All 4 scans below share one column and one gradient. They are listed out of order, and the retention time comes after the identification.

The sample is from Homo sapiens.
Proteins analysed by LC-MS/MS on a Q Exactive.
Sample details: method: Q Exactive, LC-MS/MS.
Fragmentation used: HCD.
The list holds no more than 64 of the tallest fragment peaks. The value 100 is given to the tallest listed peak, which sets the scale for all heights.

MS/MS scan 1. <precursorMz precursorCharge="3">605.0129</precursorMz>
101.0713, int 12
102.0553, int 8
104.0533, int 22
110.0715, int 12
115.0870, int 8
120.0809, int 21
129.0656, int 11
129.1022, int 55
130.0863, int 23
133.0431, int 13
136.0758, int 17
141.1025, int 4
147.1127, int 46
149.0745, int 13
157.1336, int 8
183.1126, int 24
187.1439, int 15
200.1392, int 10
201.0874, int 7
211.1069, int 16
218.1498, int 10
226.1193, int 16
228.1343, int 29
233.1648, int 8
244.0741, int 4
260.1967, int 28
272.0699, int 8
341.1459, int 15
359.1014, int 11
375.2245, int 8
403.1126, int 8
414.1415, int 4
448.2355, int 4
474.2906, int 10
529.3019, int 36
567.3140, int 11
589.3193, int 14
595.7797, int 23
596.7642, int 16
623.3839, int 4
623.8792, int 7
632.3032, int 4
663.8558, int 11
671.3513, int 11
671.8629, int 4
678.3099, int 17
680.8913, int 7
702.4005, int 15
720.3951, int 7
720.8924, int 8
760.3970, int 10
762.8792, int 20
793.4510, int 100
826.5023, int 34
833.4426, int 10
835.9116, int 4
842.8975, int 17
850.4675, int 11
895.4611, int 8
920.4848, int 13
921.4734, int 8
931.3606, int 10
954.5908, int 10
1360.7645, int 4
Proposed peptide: INPQDYKKPIQEVLK (prob. 0.99)
Ions assigned: Q immonium = 101.0713; E immonium = 102.0553; y1-H2O+ = 129.1022; y1-NH3+ = 130.0863; Y immonium = 136.0758; y1+ = 147.1127; a2+ = 200.1392; b2-NH3+ = 211.1069; b2+ = 228.1343; y2+ = 260.1967; internal PQD = 341.1459; y13+++ = 529.3019; y14+++ = 567.3140; y10++ = 623.3839; internal PQDYK = 632.3032; y11++ = 680.8913; internal PQDYKK = 760.3970; y13++ = 793.4510; y7+ = 826.5023; y14++ = 850.4675; y8+ = 954.5908; y11+ = 1360.7645
Eluted at 79.4 min

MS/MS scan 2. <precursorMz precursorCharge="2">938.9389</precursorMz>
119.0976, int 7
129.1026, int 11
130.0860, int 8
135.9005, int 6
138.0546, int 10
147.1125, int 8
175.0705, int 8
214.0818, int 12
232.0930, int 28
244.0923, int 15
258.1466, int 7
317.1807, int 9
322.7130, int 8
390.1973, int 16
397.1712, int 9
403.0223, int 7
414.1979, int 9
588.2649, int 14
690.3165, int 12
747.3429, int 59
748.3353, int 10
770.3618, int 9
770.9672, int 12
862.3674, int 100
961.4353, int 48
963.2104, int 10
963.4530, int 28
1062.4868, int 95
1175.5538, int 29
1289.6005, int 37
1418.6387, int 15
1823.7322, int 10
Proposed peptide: SSGLNENLTVN[+0.9840]GGGWNEK (prob. 0.99)
Ions assigned: y1-H2O+ = 129.1026; y1-NH3+ = 130.0860; y1+ = 147.1125; b2+ = 175.0705; b3-H2O+ = 214.0818; b3+ = 232.0930; internal NE = 244.0923; y2-H2O+ = 258.1466; y3+ = 390.1973; internal GLNE = 414.1979; b6+ = 588.2649; y6+ = 690.3165; y7+ = 747.3429; y8+ = 862.3674; y9+ = 961.4353; y10+ = 1062.4868; y11+ = 1175.5538; y12+ = 1289.6005; y13+ = 1418.6387
Eluted at 81.8 min

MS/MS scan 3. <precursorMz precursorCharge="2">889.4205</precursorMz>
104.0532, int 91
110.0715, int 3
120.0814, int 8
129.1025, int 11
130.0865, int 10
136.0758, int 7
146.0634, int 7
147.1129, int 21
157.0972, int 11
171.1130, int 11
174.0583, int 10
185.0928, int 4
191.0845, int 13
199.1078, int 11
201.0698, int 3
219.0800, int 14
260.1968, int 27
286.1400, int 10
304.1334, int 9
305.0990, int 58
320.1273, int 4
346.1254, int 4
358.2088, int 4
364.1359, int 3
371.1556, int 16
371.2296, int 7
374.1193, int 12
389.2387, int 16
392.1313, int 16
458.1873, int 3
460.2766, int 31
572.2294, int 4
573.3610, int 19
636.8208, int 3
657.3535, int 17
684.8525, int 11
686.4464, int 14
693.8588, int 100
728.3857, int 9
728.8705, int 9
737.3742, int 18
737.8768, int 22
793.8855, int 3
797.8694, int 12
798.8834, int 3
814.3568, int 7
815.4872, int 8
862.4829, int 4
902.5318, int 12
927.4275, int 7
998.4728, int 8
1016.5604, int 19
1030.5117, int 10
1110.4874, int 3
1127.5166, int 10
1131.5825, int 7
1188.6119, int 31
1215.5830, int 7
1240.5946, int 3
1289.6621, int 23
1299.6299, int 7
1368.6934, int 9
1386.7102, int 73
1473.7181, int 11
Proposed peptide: [+42.0106]-MMSPTGDNSELLAEIK (prob. 0.99)
Ions assigned: M immonium = 104.0532; y1-H2O+ = 129.1025; y1-NH3+ = 130.0865; a1+ = 146.0634; y1+ = 147.1129; internal SP-CO = 157.0972; internal PT-CO = 171.1130; b1+ = 174.0583; internal SP = 185.0928; internal MS-CO = 191.0845; internal PT = 199.1078; internal MS-H2O = 201.0698; internal MS = 219.0800; y2+ = 260.1968; internal SPT = 286.1400; b2+ = 305.0990; a3+ = 364.1359; internal PTGD = 371.1556; y3-H2O+ = 371.2296; b3-H2O+ = 374.1193; y3+ = 389.2387; b3+ = 392.1313; y4+ = 460.2766; internal PTGDNS = 572.2294; y5+ = 573.3610; y12-NH3++ = 636.8208; y13-H2O++ = 684.8525; y6+ = 686.4464; y13++ = 693.8588; y14++ = 737.3742; y14++ M+1 = 737.8768; y15-H2O++ = 793.8855; y7+ = 815.4872; y9+ = 1016.5604; y10+ = 1131.5825; y11+ = 1188.6119; y12+ = 1289.6621; y13-H2O+ = 1368.6934; y13+ = 1386.7102
Eluted at 178.3 min

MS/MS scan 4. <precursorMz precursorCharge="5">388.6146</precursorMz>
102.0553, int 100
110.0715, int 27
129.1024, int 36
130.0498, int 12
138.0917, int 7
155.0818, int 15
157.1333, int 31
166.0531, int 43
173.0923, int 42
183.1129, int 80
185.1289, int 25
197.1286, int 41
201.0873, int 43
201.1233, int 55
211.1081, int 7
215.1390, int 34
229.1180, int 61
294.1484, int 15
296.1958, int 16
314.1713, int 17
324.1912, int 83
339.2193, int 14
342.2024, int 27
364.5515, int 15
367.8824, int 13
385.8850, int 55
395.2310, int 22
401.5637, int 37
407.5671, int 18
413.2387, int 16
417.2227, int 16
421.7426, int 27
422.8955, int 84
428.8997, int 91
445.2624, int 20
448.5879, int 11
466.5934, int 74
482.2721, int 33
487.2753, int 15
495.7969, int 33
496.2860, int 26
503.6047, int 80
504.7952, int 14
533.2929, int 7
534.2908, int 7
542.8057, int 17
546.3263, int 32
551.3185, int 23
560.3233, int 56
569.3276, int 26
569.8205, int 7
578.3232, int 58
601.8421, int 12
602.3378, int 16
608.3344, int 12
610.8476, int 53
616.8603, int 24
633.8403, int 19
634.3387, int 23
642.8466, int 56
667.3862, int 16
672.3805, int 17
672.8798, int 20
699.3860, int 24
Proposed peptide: EVLAELEALERRVHKM[+15.9949] (prob. 0.99)
Ions assigned: a1+ = 102.0553; H immonium = 110.0715; internal LA-CO = 157.1333; y1+ = 166.0531; internal AE-CO = 173.0923; internal LA = 185.1289; internal AE = 201.0873; a2+ = 201.1233; b2-H2O+ = 211.1081; b2+ = 229.1180; y2+ = 294.1484; internal LAE = 314.1713; b3-H2O+ = 324.1912; b3+ = 342.2024; y9+++ = 385.8850; b4-H2O+ = 395.2310; b4+ = 413.2387; y6++ = 421.7426; y10+++ = 428.8997; y11+++ = 466.5934; y13+++ = 533.2929; y8-NH3++ = 534.2908; y8++ = 542.8057; y9-CH4SO++ = 546.3263; y9++ = 578.3232; y10-CH4SO++ = 610.8476; y10-H2O++ = 633.8403; y10-H2O++ M+1 = 634.3387; y10++ = 642.8466; y11-CH4SO++ = 667.3862; y11++ = 699.3860
Eluted at 129.4 min